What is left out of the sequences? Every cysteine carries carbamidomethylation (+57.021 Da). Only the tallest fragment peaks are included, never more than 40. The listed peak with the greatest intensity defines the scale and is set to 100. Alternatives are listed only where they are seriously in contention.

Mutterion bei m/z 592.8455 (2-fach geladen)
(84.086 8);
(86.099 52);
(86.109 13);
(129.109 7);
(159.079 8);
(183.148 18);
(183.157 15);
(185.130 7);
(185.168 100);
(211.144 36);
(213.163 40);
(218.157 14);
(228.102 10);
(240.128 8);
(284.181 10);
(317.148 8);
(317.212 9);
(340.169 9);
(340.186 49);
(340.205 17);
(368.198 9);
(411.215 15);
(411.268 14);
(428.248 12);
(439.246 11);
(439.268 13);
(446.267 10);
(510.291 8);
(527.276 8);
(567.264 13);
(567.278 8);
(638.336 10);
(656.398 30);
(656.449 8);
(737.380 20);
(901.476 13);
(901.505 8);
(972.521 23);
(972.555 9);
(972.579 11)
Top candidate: VIASGTPLEVAK, 0.90
Formula: C53H93N13O17 | Theoretical neutral mass: 1183.6812 Da | Error: -4.0 ppm | Share of listed intensity explained: 49% | Bond coverage: 5 of 11 | From protein: UvrABC system protein A (uvrA, A0AAW8XGK8) | Residues: 912-923 | Protein's organism: Helicobacter pylori | Precursor neutral mass: 1183.676 Da
Matched peaks: a2 = 185.168 | immonium L/I = 86.099 | internal-PLE = 340.186 | b2 = 213.163 | y6 = 656.398 | y10 = 972.521 | b5 = 428.248 | y4 = 446.267 | internal-ASGT = 317.148 | y9 = 901.505 | internal-PLEVA = 510.291

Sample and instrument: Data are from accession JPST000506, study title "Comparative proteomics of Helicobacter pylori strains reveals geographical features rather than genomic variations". Conditions of this sample: organism: Helicobacter pylori. Digestion protease: trypsin.